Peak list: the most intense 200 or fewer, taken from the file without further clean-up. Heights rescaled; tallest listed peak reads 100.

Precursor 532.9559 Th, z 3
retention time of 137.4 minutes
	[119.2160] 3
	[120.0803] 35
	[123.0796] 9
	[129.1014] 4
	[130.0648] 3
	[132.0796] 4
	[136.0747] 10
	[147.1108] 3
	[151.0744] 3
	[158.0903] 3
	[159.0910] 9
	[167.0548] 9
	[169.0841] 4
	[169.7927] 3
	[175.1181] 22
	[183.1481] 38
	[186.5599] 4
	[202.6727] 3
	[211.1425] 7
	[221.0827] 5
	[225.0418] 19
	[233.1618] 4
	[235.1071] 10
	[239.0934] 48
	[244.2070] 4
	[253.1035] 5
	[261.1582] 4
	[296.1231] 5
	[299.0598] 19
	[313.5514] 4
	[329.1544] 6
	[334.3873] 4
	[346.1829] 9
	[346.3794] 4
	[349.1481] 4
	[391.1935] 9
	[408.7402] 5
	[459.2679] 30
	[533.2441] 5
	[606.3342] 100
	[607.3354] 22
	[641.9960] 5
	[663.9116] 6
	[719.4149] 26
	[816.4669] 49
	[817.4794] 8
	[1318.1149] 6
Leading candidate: YSNFLGVPIFLNGR [90%]
Error: -0.1 ppm | Share of listed intensity explained: 62% | Bonds covered: 6 of 13 | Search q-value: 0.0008 | Protein: TRAP1 (MEDL_12079, A0A8S3QNR0) | Position in protein: 298-311 | Organism: Mytilus edulis
Matched peaks:
| m/z | ion |
|---|---|
| 175.1181 | y1 |
| 346.1829 | y3 |
| 459.2679 | y4 |
| 606.3342 | y5 |
| 719.4149 | y6 |
| 816.4669 | y7 |
| 408.7402 | y7++ |
| 158.0903 | y1-NH3 |
| 329.1544 | y3-NH3 |
| 183.1481 | int. PI-CO |
| 211.1425 | int. PI |
| 261.1582 | int. FL |
| 349.1481 | int. SNF |
| 120.0803 | imm. F |
| 136.0747 | imm. Y |
| 607.3354 | y5 M+1 |

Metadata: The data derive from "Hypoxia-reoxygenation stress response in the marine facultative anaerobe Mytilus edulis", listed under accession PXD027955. Species: Mytilus edulis. Sample conditions: material: digestive gland mitochondria; extract: phosphoprotein enrichment; treatment: normoxic control. Digestion enzyme: trypsin. Note that the instrument was Q Exactive.